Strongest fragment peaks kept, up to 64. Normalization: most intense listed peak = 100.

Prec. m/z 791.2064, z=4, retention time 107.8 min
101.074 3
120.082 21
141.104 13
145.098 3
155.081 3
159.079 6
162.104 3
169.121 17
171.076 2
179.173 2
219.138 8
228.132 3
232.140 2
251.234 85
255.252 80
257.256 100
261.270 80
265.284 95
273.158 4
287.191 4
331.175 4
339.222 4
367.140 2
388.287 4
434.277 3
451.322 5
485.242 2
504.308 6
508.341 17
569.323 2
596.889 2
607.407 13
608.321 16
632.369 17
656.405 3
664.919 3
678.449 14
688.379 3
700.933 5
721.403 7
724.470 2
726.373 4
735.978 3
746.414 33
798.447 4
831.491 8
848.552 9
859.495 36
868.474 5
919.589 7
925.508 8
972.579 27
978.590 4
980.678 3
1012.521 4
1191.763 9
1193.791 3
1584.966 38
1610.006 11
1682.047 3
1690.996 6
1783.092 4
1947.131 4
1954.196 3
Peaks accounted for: y1 451.322 | y3 980.678 | y5 1191.763 | y6^2 664.919 | y9 1610.006 | y13 1954.196 | b3 608.321 | b4 721.403 | b5 868.474 | b6 925.508 | b7 1012.521 | y6-17^2 656.405 | imm F 120.082
Peptide call: (tmtpro)-TSDIFGSPVTATAPLAHPNK(tmtpro)PK(tmtpro) (90%)
Molecular formula: C125[13C]21H236N30[15N]6O40
Error: -3.2 ppm
Measured neutral mass: 3160.796 Da

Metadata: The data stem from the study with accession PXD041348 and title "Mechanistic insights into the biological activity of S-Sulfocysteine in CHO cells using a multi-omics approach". Origin (species): Cricetulus griseus. Experimental condition: run type: fraction series; strain: CHO-K1 GS; material: cells; extract: tryptic peptides, high pH reversed-phase fraction; fraction: fraction 4. The proteins underwent trypsin digestion. Acquisition instrument: timsTOF Pro.